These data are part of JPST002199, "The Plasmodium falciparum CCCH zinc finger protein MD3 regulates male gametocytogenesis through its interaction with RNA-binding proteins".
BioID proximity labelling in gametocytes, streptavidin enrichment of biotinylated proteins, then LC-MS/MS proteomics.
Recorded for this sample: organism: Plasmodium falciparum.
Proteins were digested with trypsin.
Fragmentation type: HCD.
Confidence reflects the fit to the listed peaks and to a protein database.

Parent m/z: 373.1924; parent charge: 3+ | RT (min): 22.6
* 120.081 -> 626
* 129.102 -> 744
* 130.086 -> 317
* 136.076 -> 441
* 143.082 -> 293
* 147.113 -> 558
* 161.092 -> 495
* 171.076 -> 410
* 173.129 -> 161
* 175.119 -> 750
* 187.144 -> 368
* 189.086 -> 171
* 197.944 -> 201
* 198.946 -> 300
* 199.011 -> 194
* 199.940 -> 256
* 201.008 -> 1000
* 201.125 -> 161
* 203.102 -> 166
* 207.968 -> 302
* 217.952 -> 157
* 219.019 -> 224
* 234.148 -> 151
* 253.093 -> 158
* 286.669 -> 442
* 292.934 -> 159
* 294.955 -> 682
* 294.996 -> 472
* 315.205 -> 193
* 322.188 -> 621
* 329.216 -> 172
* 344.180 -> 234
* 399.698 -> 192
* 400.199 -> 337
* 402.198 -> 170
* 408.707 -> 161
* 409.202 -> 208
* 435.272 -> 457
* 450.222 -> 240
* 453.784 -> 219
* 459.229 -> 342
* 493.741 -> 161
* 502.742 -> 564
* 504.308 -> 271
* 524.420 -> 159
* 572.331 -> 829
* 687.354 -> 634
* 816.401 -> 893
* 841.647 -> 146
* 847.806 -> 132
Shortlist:
1. ISTEDHIFR (confident, 99%)
Elemental formula: C49H76N14O16
Precursor mass error: -0.9 ppm
Explained intensity: 49%
Cleavages seen: 8 of 8
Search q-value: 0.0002
Precursor neutral mass: 1116.555 Da
Residues the ladder does not order: none
Annotated peaks:
* 120.081 -> 626 = imm. F
* 129.102 -> 744 = n/a
* 130.086 -> 317 = n/a
* 136.076 -> 441 = n/a
* 143.082 -> 293 = n/a
* 147.113 -> 558 = n/a
* 161.092 -> 495 = int ST-CO
* 171.076 -> 410 = int ST-H2O
* 173.129 -> 161 = a2
* 175.119 -> 750 = y1
* 187.144 -> 368 = n/a
* 189.086 -> 171 = int ST
* 197.944 -> 201 = n/a
* 198.946 -> 300 = n/a
* 199.011 -> 194 = n/a
* 199.940 -> 256 = n/a
* 201.008 -> 1000 = n/a
* 201.125 -> 161 = b2
* 203.102 -> 166 = n/a
* 207.968 -> 302 = n/a
* 217.952 -> 157 = n/a
* 219.019 -> 224 = n/a
* 234.148 -> 151 = n/a
* 253.093 -> 158 = int DH
* 286.669 -> 442 = y4^2
* 292.934 -> 159 = n/a
* 294.955 -> 682 = n/a
* 294.996 -> 472 = n/a
* 315.205 -> 193 = n/a
* 322.188 -> 621 = y2
* 329.216 -> 172 = n/a
* 344.180 -> 234 = y5^2
* 399.698 -> 192 = y6-H2O^2
* 400.199 -> 337 = n/a
* 402.198 -> 170 = n/a
* 408.707 -> 161 = y6^2
* 409.202 -> 208 = n/a
* 435.272 -> 457 = y3
* 450.222 -> 240 = y7-H2O^2
* 453.784 -> 219 = n/a
* 459.229 -> 342 = y7^2
* 493.741 -> 161 = y8-H2O^2
* 502.742 -> 564 = y8^2
* 504.308 -> 271 = n/a
* 524.420 -> 159 = n/a
* 572.331 -> 829 = y4
* 687.354 -> 634 = y5
* 816.401 -> 893 = y6
* 841.647 -> 146 = n/a
* 847.806 -> 132 = n/a